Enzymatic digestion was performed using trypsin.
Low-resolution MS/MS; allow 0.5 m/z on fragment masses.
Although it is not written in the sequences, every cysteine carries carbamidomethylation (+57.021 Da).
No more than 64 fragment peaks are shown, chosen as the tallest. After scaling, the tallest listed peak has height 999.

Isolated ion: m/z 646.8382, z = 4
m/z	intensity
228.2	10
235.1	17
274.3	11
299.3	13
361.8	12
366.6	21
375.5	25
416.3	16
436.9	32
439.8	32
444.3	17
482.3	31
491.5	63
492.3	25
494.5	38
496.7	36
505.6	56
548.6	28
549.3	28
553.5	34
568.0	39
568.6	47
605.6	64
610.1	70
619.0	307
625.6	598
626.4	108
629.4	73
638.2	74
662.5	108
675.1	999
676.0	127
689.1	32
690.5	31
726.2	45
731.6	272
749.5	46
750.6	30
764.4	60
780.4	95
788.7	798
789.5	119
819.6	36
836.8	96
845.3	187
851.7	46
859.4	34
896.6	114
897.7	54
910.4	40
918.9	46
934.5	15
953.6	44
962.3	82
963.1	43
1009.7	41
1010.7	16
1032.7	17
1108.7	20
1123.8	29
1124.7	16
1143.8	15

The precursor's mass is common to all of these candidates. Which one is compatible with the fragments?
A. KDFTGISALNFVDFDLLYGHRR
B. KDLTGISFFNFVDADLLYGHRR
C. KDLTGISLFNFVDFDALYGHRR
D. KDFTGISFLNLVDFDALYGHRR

D, that is, KDFTGISFLNLVDFDALYGHRR. Counting the matched b and y ions gives 10 for A, 8 for B, 10 for C and 23 for D.

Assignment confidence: very strong, 99%
Explained peaks: b7(2+) 375.5, y7(2+) 436.9, y8(2+) 494.5, b5 549.3, y9(2+) 568.0, b11(2+) 619.0, y10(2+) 625.6, b6 662.5, y11(2+) 675.1, y12(2+) 731.6, b7 749.5, y13(2+) 788.7, y14(2+) 845.3, b8 896.6, b8 isotope 897.7, y16(2+) 962.3, b9 1009.7, b9 isotope 1010.7, b10 1123.8, b10 isotope 1124.7